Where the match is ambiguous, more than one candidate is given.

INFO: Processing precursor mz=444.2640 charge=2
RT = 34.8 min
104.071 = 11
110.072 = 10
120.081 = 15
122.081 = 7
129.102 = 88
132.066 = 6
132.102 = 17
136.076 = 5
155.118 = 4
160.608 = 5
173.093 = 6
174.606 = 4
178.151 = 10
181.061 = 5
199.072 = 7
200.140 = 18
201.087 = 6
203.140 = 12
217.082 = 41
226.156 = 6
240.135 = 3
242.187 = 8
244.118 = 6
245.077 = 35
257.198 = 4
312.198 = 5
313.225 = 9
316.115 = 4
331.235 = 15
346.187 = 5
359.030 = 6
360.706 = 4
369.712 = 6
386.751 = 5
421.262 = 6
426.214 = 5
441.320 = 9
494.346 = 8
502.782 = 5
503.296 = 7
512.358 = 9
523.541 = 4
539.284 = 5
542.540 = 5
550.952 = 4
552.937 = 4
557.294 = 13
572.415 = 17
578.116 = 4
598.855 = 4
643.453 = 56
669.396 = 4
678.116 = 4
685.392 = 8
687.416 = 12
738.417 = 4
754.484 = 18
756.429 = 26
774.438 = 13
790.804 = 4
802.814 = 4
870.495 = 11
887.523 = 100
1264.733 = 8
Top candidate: DEAKIKAL (confidence 99%)
Modifications: none; Formula: C39H70N10O13; Calculated monoisotopic mass: 886.5124 Da; Measured neutral mass: 886.513 Da
Annotation: 132.102 is y1, 203.140 is y2, 331.235 is y3, 572.415 is y5, 643.453 is y6, 386.751 is y7²⁺, 245.077 is b2, 316.115 is b3, 557.294 is b5, 685.392 is b6, 756.429 is b7, 313.225 is y3-H2O, 754.484 is y7-H2O, 539.284 is b5-H2O, 738.417 is b7-H2O, 369.712 is b7-H2O²⁺, 217.082 is a2, 887.523 is p, 441.320 is int(AKIK)

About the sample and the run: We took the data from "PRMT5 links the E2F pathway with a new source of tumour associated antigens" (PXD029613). Taxonomy: Homo sapiens. Recorded for this sample: strain: HCT116; material: colon cancer cells. Digestion protocol: none (no protease). What were the spectra measured on? Orbitrap Fusion Lumos.